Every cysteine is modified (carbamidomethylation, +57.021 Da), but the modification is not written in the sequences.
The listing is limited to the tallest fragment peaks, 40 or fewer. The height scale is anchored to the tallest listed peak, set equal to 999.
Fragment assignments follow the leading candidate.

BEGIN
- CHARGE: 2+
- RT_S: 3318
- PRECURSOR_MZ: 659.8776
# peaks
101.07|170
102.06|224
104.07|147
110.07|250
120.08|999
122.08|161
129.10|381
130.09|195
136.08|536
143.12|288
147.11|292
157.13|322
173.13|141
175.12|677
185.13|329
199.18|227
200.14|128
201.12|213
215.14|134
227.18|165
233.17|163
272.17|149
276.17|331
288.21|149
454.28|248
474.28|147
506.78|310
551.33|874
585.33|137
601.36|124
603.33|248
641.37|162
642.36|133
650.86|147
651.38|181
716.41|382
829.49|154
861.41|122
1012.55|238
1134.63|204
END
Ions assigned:
175.12	y1 +R
474.28	b4
603.33	b5 +E
716.41	b6 +I
143.12	a2
650.86	prec-H2O++
102.06	immonium E
120.08	immonium F
Putative peptide: GIFREIWKNR 0.90
Modified residues: none | Molecular formula: C61H95N19O14 | Monoisotopic mass: 1317.7306 Da | Intensity explained: 29% | Cleavages seen: 4 of 9 | Species: Homo sapiens

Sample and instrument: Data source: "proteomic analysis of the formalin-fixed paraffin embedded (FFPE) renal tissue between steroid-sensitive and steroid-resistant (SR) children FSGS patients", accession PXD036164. The analysed material came from Homo sapiens. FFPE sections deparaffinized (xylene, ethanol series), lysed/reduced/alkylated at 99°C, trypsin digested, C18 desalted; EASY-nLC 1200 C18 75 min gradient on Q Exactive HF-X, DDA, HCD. Experimental condition: material: kidney biopsy, formalin-fixed paraffin-embedded; clinical group: focal segmental glomerulosclerosis (children). The enzyme used for digestion was trypsin. Ion dissociation was performed by HCD.